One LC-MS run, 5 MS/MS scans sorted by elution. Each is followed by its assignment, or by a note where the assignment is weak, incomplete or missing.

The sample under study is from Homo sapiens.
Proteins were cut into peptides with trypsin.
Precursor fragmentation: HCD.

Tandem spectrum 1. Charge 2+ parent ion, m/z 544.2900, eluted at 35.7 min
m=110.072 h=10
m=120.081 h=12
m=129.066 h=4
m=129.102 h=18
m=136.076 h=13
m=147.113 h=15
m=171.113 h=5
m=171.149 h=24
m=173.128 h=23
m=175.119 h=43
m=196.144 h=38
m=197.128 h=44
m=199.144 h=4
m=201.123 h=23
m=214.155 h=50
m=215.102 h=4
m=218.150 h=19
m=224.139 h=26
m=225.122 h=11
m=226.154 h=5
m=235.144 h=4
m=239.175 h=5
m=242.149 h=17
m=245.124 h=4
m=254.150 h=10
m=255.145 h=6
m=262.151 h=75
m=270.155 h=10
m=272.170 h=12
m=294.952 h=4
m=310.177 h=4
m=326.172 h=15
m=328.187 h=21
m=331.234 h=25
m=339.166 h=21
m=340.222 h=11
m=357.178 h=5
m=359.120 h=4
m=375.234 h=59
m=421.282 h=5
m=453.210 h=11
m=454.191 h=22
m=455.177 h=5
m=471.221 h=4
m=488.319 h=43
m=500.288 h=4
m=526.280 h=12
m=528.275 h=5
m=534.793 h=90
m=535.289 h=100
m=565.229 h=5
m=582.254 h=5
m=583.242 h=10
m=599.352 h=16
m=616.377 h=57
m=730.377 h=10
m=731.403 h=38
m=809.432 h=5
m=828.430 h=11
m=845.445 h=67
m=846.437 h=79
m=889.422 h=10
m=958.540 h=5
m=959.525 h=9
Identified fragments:
y1+ +R 175.119
y2+ +S 262.151
y3+ +I 375.234
y4+ +L 488.319
y5+ +Q 616.377
y6+ +D 731.403
y7+ +N[+0.9840] 846.437
b2+ +QL 242.149
b3+ +N[+0.9840] 357.178
y2-NH3+ 245.124
y5-NH3+ 599.352
b2-H2O+ 224.139
b2-NH3+ 225.122
b3-H2O+ 339.166
b4-H2O+ 454.191
b4-NH3+ 455.177
b5-H2O+ 582.254
a2+ 214.155
prec-H2O++ 535.289
internal IS-CO 173.128
internal IS 201.123
internal N[+0.9840]DQ 359.120
Candidate sequences:
  QLN[+0.9840]DQLISR, very strong
Protein match: Trafficking protein particle complex subunit 8 (TRAPPC8, Q9Y2L5)

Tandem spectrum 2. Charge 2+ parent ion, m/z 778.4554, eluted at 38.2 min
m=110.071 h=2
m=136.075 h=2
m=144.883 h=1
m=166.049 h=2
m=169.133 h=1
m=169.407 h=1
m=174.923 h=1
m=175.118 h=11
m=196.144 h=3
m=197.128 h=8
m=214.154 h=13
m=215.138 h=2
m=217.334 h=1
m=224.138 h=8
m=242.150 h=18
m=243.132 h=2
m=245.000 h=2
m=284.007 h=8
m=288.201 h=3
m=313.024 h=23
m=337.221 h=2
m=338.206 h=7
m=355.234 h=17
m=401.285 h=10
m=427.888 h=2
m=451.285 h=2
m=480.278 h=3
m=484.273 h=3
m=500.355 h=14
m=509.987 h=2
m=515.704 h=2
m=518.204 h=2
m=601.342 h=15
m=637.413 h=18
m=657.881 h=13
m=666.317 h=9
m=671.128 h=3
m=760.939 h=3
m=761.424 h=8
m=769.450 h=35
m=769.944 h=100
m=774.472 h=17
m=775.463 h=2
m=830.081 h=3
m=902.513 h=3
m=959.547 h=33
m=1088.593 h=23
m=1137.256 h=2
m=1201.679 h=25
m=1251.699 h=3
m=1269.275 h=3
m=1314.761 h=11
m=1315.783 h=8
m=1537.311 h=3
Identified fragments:
y1+ +R 175.118
y2+ +L 288.201
y3+ +I 401.285
y4+ +V 500.355
y5+ +H 637.413
y6+ +H 774.472
y8+ +GQ 959.547
y8++ 480.278
y9+ +E 1088.593
y10+ +L 1201.679
y10++ 601.342
y11+ +I 1314.761
y11++ 657.881
b2+ +QL 242.150
b3+ +I 355.234
b2-H2O+ 224.138
b3-H2O+ 337.221
b3-NH3+ 338.206
b4-NH3+ 451.285
a2+ 214.154
prec-H2O++ 769.450
prec-NH3++ 769.944
internal LE-CO 215.138
internal LE 243.132
imm H 110.071
Candidate sequences:
  QLILEGQHHVILR, very strong
Protein match: Trafficking protein particle complex subunit 8 (TRAPPC8, Q9Y2L5)

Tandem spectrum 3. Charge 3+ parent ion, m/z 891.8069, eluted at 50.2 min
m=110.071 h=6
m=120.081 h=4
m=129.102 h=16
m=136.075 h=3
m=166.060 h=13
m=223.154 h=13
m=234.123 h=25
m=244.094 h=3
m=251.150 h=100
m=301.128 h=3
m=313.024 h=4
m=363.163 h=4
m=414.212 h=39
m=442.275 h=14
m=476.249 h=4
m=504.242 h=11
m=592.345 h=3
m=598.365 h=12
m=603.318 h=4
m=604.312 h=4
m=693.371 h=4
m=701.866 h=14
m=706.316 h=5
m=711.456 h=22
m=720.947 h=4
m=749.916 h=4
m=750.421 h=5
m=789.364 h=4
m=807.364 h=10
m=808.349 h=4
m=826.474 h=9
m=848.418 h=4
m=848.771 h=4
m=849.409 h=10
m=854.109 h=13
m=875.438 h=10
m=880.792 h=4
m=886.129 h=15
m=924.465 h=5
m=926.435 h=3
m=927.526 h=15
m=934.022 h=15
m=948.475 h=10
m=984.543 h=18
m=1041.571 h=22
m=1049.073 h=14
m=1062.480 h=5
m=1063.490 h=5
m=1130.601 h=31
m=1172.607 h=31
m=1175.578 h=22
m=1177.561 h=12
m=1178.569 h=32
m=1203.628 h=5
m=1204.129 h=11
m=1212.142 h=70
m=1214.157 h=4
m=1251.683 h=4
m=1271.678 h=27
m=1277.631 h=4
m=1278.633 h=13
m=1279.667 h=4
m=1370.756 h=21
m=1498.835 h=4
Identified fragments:
y4+ 442.275
y6+ +GV 598.365
y7+ +L 711.456
y8+ +D 826.474
y9+ +T 927.526
y10+ +N 1041.571
y11+ +M 1172.607
y12+ +V 1271.678
y13+ +V 1370.756
y14+ +K 1498.835
y14++ 749.916
y18++ 934.022
y19++ +T 984.543
y20++ +E 1049.073
y21++ +Y 1130.601
y22++ +Y 1212.142
y23+++ +H 854.109
b2+ +LH 251.150
b3+ +Y 414.212
b5+ +YE 706.316
b6+ +T 807.364
b9+ +PTG 1062.480
b10+ +I 1175.578
b12++ +KV 701.866
b16++ 924.465
y22-NH3++ 1203.628
b6-H2O+ 789.364
b12-NH3++ 693.371
a2+ 223.154
prec-NH3+++ 886.129
internal HY 301.128
imm H 110.071
imm Y 136.075
y14++ M+1 750.421
b9+ M+1 1063.490
y22-NH3++ M+1 1204.129
Candidate sequences:
  LHYYETPTGIKVVMNTDLGVGPIR, very strong
Protein match: Trafficking protein particle complex subunit 1 (TRAPPC1, Q9Y5R8)

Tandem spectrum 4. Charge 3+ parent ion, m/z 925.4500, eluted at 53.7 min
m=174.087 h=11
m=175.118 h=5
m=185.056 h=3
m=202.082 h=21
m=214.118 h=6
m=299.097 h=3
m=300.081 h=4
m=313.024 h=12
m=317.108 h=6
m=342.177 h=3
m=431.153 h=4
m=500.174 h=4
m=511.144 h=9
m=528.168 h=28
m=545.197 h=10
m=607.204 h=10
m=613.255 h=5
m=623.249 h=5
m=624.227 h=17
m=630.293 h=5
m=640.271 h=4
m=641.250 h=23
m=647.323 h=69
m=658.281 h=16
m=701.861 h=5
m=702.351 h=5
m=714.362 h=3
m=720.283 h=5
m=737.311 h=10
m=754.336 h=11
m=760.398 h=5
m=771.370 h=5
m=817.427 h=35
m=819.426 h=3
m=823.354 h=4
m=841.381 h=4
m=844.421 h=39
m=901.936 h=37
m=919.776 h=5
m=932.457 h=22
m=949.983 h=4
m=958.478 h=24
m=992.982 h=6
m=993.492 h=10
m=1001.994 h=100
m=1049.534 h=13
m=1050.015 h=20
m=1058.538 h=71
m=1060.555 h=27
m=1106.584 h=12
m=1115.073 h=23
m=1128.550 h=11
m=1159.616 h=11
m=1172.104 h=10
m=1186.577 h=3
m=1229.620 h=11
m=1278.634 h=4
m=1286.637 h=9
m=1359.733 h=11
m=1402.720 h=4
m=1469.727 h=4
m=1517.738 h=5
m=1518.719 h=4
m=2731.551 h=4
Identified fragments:
y1+ +R 175.118
y5+ 647.323
y6+ +L 760.398
y7+ +G 817.427
y8+ +D 932.457
y9+ +K 1060.555
y10+ +V 1159.616
y12+ +NE 1402.720
y12++ 701.861
y13+ +D 1517.738
y15++ +GL 844.421
y16++ +D 901.936
y17++ +L 958.478
y18++ +S 1001.994
y19++ +L 1058.538
y20++ +L 1115.073
y21++ +N 1172.104
y23++ +DN 1286.637
b2+ +NS 202.082
b3+ +D 317.108
b4+ +N 431.153
b5+ +N 545.197
b6+ +L 658.281
b7+ +L 771.370
y5-NH3+ 630.293
y17-NH3++ 949.983
y18-H2O++ 992.982
y18-NH3++ 993.492
y19-H2O++ 1049.534
y19-NH3++ 1050.015
y20-NH3++ 1106.584
b2-NH3+ 185.056
b3-H2O+ 299.097
b3-NH3+ 300.081
b5-NH3+ 528.168
b6-H2O+ 640.271
b6-NH3+ 641.250
b7-NH3+ 754.336
b8-NH3+ 841.381
a2+ 174.087
internal NNL 342.177
Candidate sequences:
  NSDNNLLSLDGLDNEVKDGLPNNFR picked at isotope +1, strong
Protein match: Trafficking protein particle complex subunit 8 (TRAPPC8, Q9Y2L5)

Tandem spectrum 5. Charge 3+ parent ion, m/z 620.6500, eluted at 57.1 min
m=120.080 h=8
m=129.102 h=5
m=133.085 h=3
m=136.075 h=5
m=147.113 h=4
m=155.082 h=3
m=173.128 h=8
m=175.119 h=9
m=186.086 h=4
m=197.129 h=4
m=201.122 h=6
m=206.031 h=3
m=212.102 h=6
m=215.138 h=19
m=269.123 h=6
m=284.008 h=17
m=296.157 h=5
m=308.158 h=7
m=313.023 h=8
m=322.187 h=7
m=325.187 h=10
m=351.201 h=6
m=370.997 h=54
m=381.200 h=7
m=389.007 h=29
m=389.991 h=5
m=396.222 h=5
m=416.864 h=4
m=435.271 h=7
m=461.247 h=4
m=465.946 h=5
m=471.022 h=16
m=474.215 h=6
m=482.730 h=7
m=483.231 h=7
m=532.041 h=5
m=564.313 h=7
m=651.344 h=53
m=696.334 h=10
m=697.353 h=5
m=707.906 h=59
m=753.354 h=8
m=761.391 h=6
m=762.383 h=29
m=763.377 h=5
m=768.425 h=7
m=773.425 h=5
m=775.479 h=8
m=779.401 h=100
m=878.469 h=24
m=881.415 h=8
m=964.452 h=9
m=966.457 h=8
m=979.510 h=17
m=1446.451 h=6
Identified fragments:
y1+ +R 175.119
y2+ +F 322.187
y3+ +L 435.271
y4+ +E 564.313
y5+ +S 651.344
y6+ +Q 779.401
y7+ +V 878.469
y8+ +T 979.510
b6+ 696.334
b7+ +G 753.354
b8+ +Q 881.415
y6-H2O+ 761.391
y6-NH3+ 762.383
y6-H2O++ 381.200
b3-H2O+ 308.158
b9-H2O+ 964.452
internal TV-CO 173.128
internal GQ 186.086
internal TV 201.122
internal PLGQ 396.222
imm F 120.080
Candidate sequences:
  N[+0.9840]PLC[+57.0215]PLGQTVQSELFR, weak
  NPLC[+57.0215]PLGQ[+0.9840]TVQSELFR, weak
The doubt is over which residue is modified.
Protein match: Trafficking protein particle complex subunit 1 (TRAPPC1, Q9Y5R8)